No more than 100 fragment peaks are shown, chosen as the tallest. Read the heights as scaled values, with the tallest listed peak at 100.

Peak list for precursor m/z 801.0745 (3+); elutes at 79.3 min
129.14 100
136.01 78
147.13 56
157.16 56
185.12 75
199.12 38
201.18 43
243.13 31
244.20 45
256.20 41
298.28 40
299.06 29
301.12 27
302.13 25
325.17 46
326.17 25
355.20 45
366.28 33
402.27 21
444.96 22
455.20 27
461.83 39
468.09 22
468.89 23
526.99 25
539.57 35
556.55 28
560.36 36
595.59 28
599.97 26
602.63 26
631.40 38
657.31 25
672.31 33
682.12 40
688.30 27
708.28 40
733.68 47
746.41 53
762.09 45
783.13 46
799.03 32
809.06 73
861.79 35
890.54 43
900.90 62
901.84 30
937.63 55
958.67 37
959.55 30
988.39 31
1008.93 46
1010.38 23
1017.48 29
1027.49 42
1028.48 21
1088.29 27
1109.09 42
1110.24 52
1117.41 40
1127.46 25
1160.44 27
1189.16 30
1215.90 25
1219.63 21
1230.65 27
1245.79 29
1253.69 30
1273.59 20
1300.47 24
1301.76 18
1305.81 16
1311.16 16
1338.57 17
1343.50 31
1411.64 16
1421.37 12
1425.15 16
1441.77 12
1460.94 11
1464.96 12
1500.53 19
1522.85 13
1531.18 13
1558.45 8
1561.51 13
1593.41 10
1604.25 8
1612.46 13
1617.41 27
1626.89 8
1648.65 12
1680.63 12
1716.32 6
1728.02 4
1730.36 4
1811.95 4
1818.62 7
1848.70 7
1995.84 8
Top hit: IAAETDAIGTDIIEELGEQREK
P(correct): 99%
Competing matches: none
Formula: C101H169N27O40; Monoisotopic mass: 2400.2020 Da; Mass error: -0.1 ppm; Share of listed intensity explained: 30%; Precursor neutral mass: 2400.202 Da
Marked peaks: 147.13 [y1] | 560.36 [y4] | 746.41 [y6] | 988.39 [y8] | 1117.41 [y9] | 1230.65 [y10] | 809.06 [y14(2+)] | 539.57 [y14(3+)] | 900.90 [y16(2+)] | 958.67 [y17(2+)] | 1008.93 [y18(2+)] | 1109.09 [y20(2+)] | 185.12 [b2] | 256.20 [b3] | 301.12 [b6(2+)] | 129.14 [y1-H2O] | 1441.77 [y12-NH3] | 157.16 [a2] | 672.31 [b7 or y11(2+)]

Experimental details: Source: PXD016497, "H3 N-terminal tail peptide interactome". Species sampled: Xenopus laevis. Experimental condition: material: egg extract; extract: biotinylated H3.3 N-terminal tail peptide pull-down, streptavidin beads. Protease used: trypsin. How were the spectra acquired? On Orbitrap Fusion, using HCD. Low-resolution MS/MS; allow 0.5 m/z on fragment masses.